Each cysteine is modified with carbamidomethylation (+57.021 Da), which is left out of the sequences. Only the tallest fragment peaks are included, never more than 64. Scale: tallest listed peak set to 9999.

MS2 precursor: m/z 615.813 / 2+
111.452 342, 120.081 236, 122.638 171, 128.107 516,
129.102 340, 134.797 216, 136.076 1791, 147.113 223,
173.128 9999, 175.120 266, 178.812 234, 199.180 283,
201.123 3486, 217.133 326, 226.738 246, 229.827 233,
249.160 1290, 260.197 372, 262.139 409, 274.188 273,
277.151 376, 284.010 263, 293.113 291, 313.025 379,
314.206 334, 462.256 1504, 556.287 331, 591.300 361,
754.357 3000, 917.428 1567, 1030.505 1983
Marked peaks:
147.113	y1
262.139	y2
462.256	y4
591.300	y5
754.357	y6
917.428	y7
1030.505	y8
201.123	b2
314.206	b3
129.102	y1-H2O
173.128	a2
293.113	internal YE
136.076	immonium Y
Top hit: SILYYESLN(+0.98)K
ID confidence: 90%
Modified residues: deamidation on N9 | Chemical formula: C57H87N11O19 | Matched intensity: 80% | Cleavages seen: 7 of 9 | Protein match: Multimerin-1 (MMRN1, Q13201) | Position in protein: 499-508 | Protein's organism: Homo sapiens | Measured neutral mass: 1229.611 Da

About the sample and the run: The origin of the sample is Homo sapiens. Enzyme used for proteolysis: trypsin. The peptide ions were fragmented by HCD.